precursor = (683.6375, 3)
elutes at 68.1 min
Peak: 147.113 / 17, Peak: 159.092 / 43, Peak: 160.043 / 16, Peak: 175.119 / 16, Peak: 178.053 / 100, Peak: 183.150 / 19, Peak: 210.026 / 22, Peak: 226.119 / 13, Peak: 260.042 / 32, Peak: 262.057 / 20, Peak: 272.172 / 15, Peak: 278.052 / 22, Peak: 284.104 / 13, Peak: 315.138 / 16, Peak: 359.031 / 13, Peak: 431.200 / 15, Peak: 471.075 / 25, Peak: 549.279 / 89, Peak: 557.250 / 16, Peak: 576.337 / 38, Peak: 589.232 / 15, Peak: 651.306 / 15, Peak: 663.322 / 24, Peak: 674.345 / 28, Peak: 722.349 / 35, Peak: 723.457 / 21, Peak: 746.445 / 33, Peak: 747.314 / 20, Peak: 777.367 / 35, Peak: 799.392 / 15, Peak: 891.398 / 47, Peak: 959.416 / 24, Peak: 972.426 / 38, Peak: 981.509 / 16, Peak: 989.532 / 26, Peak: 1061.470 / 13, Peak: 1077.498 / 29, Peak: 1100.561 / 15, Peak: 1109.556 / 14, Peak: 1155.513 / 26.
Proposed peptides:
1. YSSHNTGPQWNNNPYNR (prob. 0.99)
Mods: none | Theoretical neutral mass: 2047.8885 Da | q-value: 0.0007 | From protein: Splicing factor MUD2 (MUD2, P36084) | Taxon: Saccharomyces cerevisiae | Precursor neutral mass: 2047.891 Da
Explained peaks: immonium W 159.092, y1 175.119, y4 549.279, b5 589.232, y5 663.322, b7 747.314, y6 777.367, y7 891.398, b9 972.426, y8 1077.498

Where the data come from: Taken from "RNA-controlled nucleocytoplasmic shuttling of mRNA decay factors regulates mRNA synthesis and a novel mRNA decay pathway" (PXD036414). Sampled organism(s): Saccharomyces cerevisiae. Sample details: treatment: anti-FLAG pull-down (bait Xrn1-FLAG); extract: SDS-PAGE in-gel tryptic digest. Enzyme: trypsin. Spectra were recorded on Q Exactive using HCD fragmentation.